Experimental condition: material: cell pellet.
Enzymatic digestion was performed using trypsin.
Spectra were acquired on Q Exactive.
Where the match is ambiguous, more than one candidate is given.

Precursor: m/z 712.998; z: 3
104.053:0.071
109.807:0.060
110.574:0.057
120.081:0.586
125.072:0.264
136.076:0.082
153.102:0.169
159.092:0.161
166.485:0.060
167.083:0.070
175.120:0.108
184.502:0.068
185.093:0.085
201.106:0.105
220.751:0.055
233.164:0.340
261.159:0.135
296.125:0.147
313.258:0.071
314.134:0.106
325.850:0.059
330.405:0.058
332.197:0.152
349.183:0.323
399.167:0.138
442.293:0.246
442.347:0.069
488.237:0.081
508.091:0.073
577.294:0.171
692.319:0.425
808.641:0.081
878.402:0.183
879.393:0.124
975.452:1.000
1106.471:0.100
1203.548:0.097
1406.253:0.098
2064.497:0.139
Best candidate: FLAMGTPSEPMPWDLDSSR - confident, 99%
Calculated monoisotopic mass: 2135.9656 Da
Share of listed intensity explained: 67%
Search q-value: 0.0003
Observed mass: 2135.972 Da
Residues whose order the peaks leave open: F1-L2, M4-E9, P10-M11, L15-D16
Annotated peaks: 175.120 y1; 349.183 y3; 577.294 y5; 692.319 y6; 878.402 y7; 975.452 y8; 1203.548 y10; 261.159 b2; 332.197 b3; 233.164 a2; 167.083 int PS-H2O; 185.093 int PS; 296.125 int PSE-H2O; 314.134 int PSE; 399.167 int PWD; 104.053 immonium M; 120.081 immonium F; 159.092 immonium W